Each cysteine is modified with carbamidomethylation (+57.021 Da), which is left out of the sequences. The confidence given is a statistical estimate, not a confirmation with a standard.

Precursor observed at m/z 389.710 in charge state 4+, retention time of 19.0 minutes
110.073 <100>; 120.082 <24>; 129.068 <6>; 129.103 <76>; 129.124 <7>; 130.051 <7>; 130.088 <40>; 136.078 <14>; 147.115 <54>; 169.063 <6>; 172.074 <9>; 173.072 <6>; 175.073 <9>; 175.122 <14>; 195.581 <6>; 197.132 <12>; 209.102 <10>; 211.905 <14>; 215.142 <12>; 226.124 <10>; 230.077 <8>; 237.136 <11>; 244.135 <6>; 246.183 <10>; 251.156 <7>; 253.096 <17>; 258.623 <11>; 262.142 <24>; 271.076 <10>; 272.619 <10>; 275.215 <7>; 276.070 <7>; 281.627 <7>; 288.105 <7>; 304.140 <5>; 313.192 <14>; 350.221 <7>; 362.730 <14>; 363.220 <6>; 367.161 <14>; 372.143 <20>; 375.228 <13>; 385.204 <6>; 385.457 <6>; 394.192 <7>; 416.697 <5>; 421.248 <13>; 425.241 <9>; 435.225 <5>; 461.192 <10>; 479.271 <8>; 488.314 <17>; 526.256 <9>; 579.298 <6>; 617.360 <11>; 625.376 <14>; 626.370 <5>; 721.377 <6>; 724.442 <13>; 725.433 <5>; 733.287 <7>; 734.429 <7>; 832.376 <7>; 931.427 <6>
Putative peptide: DHHATNGVVHLIDK (0.99)
Modified residues: none | Theoretical neutral mass: 1554.7903 Da | Cleavages seen: 11 of 13 | Species: Homo sapiens | Measured neutral mass: 1554.811 Da | Order not shown by the fragments: D1-H2, N6-G7
Annotation: 110.073 [imm. H]; 129.103 [y1-H2O+]; 130.088 [y1-NH3+]; 147.115 [y1+]; 172.074 [int. NG]; 195.581 [b3++]; 237.136 [int. VH]; 244.135 [y2-H2O+]; 251.156 [int. HL]; 253.096 [b2+]; 262.142 [y2+]; 272.619 [b5-H2O++]; 281.627 [b5++]; 313.192 [y5++]; 350.221 [int. VHL]; 362.730 [y6++]; 367.161 [b7++]; 372.143 [b3-H2O+]; 375.228 [y3+]; 385.204 [precursor-H2O++++]; 385.457 [precursor-NH3++++]; 416.697 [b8++]; 461.192 [b4+]; 488.314 [y4+]; 625.376 [y5+]; 724.442 [y6+]; 832.376 [b8+]; 931.427 [b9+]

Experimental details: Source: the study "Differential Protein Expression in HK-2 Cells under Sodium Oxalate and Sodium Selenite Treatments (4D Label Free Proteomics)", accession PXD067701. The specimen is from Homo sapiens. Experimental condition: strain: HK-2; material: cells; treatment: sodium oxalate. Digested with trypsin. Peptides were fragmented with HCD and the spectra were recorded on Q Exactive.